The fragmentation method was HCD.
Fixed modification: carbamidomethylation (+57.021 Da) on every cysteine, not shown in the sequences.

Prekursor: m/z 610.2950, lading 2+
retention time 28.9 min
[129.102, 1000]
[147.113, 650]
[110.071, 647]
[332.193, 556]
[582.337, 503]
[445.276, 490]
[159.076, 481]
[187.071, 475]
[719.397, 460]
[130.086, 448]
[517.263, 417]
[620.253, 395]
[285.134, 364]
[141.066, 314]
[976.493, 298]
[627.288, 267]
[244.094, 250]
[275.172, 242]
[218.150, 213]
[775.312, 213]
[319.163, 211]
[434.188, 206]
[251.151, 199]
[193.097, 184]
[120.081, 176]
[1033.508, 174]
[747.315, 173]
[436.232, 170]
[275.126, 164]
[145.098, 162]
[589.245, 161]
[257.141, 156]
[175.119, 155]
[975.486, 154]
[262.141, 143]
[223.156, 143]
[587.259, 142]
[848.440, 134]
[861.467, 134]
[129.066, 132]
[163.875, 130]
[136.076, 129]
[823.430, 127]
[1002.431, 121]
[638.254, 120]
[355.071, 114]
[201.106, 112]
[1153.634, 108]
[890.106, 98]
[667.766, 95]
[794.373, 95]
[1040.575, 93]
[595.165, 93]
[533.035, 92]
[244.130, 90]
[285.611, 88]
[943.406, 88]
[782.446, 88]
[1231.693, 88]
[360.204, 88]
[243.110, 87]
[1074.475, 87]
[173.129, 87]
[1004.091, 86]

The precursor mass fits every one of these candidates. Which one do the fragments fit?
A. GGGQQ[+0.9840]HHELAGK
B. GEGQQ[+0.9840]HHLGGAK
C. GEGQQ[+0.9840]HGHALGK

Option B, GEGQQ[+0.9840]HHLGGAK. Matched b and y ions stand at 2 for A, 17 for B and 11 for C.

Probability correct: 0.98
Peaks accounted for:
110.071 → imm. H
129.066 → internal GA
129.102 → y1-H2O
130.086 → y1-NH3
147.113 → y1
159.076 → a2
187.071 → b2
218.150 → y2
223.156 → internal HL-CO
244.094 → b3
251.151 → internal HL
275.126 → internal HH
275.172 → y3
332.193 → y4
360.204 → y7^2+
445.276 → y5
517.263 → y10^2+
582.337 → y6
638.254 → b6
719.397 → y7
747.315 → a7
775.312 → b7
848.440 → y8
976.493 → y9
1002.431 → b10
1033.508 → y10